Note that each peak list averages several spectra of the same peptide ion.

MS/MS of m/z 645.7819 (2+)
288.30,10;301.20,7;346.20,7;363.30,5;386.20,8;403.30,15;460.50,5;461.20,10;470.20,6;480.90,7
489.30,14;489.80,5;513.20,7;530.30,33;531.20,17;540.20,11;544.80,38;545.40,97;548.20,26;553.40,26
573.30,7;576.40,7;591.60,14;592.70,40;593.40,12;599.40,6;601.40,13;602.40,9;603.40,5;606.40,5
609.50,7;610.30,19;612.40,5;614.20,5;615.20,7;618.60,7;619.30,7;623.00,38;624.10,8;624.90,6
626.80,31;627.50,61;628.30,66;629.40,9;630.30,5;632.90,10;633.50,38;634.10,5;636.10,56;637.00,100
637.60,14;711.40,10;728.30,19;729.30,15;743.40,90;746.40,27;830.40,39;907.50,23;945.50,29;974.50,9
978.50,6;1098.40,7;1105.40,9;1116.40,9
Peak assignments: [(288.30, "y2"), (346.20, "b3"), (461.20, "b4"), (545.40, "y4"), (548.20, "b5"), (553.40, "y9^2+"), (601.40, "y10-18^2+"), (610.30, "y10^2+"), (637.00, "p-18^2+"), (728.30, "b7-18"), (743.40, "y6"), (746.40, "b7"), (830.40, "y7"), (945.50, "y8"), (1098.40, "b10-18"), (1105.40, "y9"), (1116.40, "b10")]
Top hit: ANC[Carbamidomethyl]DSPTPC[Carbamidomethyl]LR (0.99)
Modifications: carbamidomethylation on C3 and carbamidomethylation on C9
Theoretical neutral mass: 1289.5493 Da
Matched intensity: 42%
Bond coverage: 8 of 10
Stretches of unproven order: P6-T7, P8-C9

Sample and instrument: Sample origin: Rattus norvegicus. The fragments were produced by CID. Fragment tolerance: 0.5 m/z.